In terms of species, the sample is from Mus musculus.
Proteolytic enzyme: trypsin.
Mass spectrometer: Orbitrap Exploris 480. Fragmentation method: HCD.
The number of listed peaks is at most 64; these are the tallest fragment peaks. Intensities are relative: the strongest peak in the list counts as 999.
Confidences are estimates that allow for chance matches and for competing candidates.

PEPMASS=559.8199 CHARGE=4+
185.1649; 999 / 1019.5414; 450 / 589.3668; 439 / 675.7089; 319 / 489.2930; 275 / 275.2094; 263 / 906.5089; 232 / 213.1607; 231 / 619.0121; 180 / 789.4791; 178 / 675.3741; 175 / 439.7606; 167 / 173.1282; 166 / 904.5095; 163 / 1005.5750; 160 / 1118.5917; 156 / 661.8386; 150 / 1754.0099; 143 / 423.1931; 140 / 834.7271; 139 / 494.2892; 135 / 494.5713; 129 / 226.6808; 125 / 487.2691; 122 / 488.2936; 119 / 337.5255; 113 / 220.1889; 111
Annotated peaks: 185.1649 [a(2)], 213.1607 [b(2)], 275.2094 [y(2)], 494.2892 [b(9)-H2O++], 589.3668 [y(5)], 675.3741 [y(18)+++], 675.7089 [y(18)+++ isotope], 789.4791 [y(7)], 904.5095 [y(8)], 1005.5750 [b(9)], 1019.5414 [y(9)], 1118.5917 [y(10)]
Candidate: VIGIDHIKELVDDSITNVKK
Probability: 0.90
Matched intensity: 61%
Bonds covered: 8 of 19
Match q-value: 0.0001
Neutral mass: 2235.250 Da